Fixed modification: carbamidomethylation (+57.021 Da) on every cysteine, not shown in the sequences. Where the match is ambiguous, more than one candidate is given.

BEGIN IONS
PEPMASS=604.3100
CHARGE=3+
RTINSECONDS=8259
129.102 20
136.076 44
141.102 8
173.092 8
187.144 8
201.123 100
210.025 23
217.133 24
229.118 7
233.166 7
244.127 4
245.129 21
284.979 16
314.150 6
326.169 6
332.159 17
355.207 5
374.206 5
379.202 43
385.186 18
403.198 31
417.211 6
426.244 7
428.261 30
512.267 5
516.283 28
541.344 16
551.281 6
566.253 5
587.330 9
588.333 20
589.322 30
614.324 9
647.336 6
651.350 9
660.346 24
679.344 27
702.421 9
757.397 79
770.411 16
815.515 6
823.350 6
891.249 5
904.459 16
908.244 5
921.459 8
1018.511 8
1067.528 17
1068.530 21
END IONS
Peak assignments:
355.207	y3
426.244	y4
660.346	y6
757.397	y7
379.202	y7++
904.459	y8
1067.528	y9
229.118	b2
326.169	b3
129.102	y1-H2O
201.123	a2
217.133	int PF-CO
245.129	int PF
314.150	int PFS-H2O
332.159	int PFS
403.198	int PFSA
516.283	int PFSAI
679.344	int PFSAIY
136.076	imm(Y)
1068.530	y9 isotope
Sequences that fit:
  DIPFSAIYFPAYAHAK (0.99)
Mods: none
Elemental formula: C89H123N19O22
Theoretical neutral mass: 1809.9090 Da
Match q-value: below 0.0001
Organism: Caenorhabditis elegans

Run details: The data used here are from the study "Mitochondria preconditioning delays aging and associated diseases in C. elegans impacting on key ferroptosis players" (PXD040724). In terms of species, the sample is from Caenorhabditis elegans. Sample details: material: whole worms; extract: tryptic digest of worm lysate. The digestion used trypsin. Measured on Q Exactive.